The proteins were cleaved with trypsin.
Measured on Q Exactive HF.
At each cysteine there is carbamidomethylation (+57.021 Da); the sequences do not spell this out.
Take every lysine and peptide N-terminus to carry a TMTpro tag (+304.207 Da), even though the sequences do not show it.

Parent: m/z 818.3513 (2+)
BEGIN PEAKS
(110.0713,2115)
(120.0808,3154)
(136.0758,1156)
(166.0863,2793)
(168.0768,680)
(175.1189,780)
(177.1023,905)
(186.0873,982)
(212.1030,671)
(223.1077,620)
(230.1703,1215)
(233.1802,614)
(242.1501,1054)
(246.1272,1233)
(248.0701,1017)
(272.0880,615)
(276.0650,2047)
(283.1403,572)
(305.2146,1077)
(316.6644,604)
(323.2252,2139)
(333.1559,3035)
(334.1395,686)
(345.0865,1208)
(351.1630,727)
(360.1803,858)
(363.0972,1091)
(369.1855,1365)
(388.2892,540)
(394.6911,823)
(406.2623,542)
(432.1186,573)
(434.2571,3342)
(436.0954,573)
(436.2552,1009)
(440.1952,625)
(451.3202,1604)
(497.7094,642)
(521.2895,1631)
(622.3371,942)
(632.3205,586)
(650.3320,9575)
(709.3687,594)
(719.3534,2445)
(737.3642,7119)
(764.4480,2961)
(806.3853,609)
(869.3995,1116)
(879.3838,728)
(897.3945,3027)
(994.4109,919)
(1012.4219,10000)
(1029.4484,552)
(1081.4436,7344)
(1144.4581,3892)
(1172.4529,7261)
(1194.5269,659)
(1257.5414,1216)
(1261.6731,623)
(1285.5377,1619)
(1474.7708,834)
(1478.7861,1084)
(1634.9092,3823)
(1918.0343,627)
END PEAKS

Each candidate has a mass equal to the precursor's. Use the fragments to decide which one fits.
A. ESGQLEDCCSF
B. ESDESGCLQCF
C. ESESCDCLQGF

Choice C, ESESCDCLQGF. Matched b and y fragment ions: 3 for A, 3 for B and 11 for C.

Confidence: 99%
Assignments:
mz,ion
120.0808,F immonium
166.0863,y1
186.0873,QG internal
223.1077,y2
242.1501,LQ internal
248.0701,SC internal
276.0650,CD internal
305.2146,whole tag
333.1559,y3-H2O
334.1395,y3-NH3
345.0865,SCD-H2O internal
351.1630,y3
363.0972,SCD internal
406.2623,a1
434.2571,b1
436.0954,CDC internal
521.2895,b2
622.3371,a3
632.3205,b3-H2O
650.3320,b3
709.3687,a4
719.3534,b4-H2O
737.3642,b4
869.3995,a5
879.3838,b5-H2O
897.3945,b5
994.4109,b6-H2O
1012.4219,b6
1144.4581,a7
1172.4529,b7
1257.5414,a8
1285.5377,b8